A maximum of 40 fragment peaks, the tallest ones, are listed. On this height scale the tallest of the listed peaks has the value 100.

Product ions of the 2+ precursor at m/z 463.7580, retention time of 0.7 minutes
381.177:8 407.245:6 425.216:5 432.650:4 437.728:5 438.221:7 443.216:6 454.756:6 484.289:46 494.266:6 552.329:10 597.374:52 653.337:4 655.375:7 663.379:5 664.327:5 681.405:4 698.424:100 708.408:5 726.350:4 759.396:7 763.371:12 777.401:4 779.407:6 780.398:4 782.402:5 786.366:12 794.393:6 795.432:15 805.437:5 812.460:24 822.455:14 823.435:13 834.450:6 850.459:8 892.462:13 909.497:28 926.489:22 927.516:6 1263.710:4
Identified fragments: 425.216 (b4-H2O) | 454.756 (precursor-H2O²⁺) | 484.289 (y4) | 597.374 (y5) | 681.405 (y6-NH3) | 698.424 (y6) | 763.371 (b7-NH3) | 780.398 (b7) | 795.432 (y7-NH3) | 812.460 (y7)
Candidate peptides:
1. NNTITHVK, probability 0.99
Modifications: none
Monoisotopic mass: 925.4981 Da
Backbone bonds with an ion: 5 of 7
Precursor neutral mass: 925.501 Da
Stretches of unproven order: T5-V7

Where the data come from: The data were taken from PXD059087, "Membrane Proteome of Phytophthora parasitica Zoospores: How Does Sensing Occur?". The sample originates from Phytophthora nicotianae. Sample conditions: material: zoospore flagella membrane fraction; time: zoospore stage; medium: V8 liquid medium, then 2% water agar for 7 days, zoospores released in water; extract: membrane-enriched (Mem-PER), SDS-PAGE gel band in-gel tryptic digest. Proteolysis was carried out with trypsin. Mass spectrometer used: timsTOF Pro.